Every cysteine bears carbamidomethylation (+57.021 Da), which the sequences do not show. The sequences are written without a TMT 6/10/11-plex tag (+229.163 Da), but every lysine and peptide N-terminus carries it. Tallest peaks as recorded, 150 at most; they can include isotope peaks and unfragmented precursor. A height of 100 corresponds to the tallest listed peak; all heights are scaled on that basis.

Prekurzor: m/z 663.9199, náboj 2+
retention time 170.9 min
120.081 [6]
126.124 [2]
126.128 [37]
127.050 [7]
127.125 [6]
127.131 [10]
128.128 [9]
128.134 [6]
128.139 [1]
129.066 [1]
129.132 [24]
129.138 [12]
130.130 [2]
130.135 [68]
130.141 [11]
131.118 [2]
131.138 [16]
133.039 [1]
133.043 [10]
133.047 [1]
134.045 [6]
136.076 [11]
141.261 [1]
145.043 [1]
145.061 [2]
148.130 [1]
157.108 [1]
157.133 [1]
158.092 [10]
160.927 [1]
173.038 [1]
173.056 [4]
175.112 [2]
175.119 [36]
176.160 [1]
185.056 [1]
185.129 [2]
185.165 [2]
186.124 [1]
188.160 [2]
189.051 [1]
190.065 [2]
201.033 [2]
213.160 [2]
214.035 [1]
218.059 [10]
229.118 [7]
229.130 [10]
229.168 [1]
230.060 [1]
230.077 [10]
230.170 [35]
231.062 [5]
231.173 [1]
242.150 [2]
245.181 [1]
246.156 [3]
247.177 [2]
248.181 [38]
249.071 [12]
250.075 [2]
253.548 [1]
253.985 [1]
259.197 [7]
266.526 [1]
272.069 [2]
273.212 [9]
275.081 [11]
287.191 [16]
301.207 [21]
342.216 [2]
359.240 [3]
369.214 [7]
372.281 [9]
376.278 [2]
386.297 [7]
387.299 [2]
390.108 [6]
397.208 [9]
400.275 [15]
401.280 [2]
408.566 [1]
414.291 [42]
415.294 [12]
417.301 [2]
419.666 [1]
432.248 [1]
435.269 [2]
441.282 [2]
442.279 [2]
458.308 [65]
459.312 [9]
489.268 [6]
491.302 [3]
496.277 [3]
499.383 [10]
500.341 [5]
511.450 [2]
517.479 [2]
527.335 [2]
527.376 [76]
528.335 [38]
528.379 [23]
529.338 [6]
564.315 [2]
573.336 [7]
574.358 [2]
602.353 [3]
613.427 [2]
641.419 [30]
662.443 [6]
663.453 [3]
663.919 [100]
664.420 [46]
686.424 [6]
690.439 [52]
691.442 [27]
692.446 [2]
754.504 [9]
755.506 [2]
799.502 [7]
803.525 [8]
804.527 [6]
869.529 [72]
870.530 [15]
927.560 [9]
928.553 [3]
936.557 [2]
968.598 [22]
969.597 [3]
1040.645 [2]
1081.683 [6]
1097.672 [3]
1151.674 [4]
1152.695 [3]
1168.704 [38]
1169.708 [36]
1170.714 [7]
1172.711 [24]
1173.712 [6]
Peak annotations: parent^2+ (663.919) | b6 (869.529) | reporter (130.135) | y4 (458.308) | parent^2+ isotope (664.420) | b3 (528.335) | reporter (126.128) | y1 (175.119) | intact tag (230.170) | b4 (641.419) | reporter (129.132) | b7 (968.598) | reporter (131.138) | b1 (287.191) | b6 isotope (870.530) | b2 (400.275) | reporter (129.138) | reporter (130.141) | reporter (127.131) | y1-NH3 (158.092) | y2-NH3 (229.130) | y8 (927.560) | a2 (372.281) | b5 (754.504) | reporter (128.128) | y4 isotope (459.312) | y7 (799.502) | internal-LD (229.118) | y5 (573.336) | a1 (259.197) | b8 (1081.683) | reporter (127.125) | reporter (128.134) | b3 isotope (529.338) | y6 (686.424) | a3 (500.341) | b7 isotope (969.597) | y2 (246.156) | y3 (359.240) | y3-NH3 (342.216) | reporter (130.130) | internal-LQ (242.150) | a4 (613.427) | y9 (1040.645) | b5 isotope (755.506) | internal-VL-CO (185.165) | reporter (126.124) | internal-VL (213.160) | b2 isotope (401.280) | y4-NH3 (441.282) | internal-LA (185.129) | intact tag isotope (231.173) | internal-LA-CO (157.133) | y1-H2O (157.108) | reporter (128.139)
Sequence: GLQLLDVLAR (confident, 99%)
Monoisotopic mass: 1325.8234 Da
Bonds covered: 9 of 9
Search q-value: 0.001
Species: Homo sapiens
Termini: one end was not made by the enzyme
Residues whose order the peaks leave open: none

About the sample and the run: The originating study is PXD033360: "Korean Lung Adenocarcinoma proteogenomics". Species sampled: Homo sapiens. Experimental condition: material: lung tissue; clinical group: never-smoker lung adenocarcinoma without EGFR or ALK alteration; extract: tryptic peptides, high-pH reversed-phase fraction, global proteome; fraction: 23. Enzymatic digestion was performed using trypsin. Instrument: Q Exactive (fragmentation by HCD).